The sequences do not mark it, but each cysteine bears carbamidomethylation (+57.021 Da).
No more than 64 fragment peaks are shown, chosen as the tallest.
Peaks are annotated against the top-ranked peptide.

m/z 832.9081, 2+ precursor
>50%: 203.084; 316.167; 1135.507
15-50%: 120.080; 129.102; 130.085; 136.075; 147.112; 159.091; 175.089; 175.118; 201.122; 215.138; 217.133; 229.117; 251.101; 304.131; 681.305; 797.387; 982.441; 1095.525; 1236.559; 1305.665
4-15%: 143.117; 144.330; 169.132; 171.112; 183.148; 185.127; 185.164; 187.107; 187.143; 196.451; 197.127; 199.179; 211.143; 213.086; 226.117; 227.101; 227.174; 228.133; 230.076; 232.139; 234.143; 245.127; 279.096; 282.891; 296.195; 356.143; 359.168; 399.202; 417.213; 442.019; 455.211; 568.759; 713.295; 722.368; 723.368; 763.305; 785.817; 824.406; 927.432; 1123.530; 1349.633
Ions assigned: 120.080 -> immonium F; 129.102 -> y1-18; 130.085 -> y1-17; 147.112 -> y1; 175.089 -> a2; 203.084 -> b2; 316.167 -> b3; 356.143 -> internal PEE; 455.211 -> y7^2; 681.305 -> y5; 713.295 -> internal PEEVEE; 1095.525 -> b10-18; 1135.507 -> y9; 1236.559 -> y10; 1349.633 -> y11
Peptide: MALLTPEEVEEFEK, probability 0.99
Precursor mass error: +0.1 ppm
Share of listed intensity explained: 43%
Bond coverage: 7 of 13
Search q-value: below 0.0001

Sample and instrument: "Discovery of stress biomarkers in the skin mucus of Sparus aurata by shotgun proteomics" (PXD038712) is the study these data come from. This sample is of Sparus aurata origin. Conditions of this sample: material: skin mucus; treatment: hypoxia. The enzyme used for digestion was trypsin. The instrument was Q Exactive.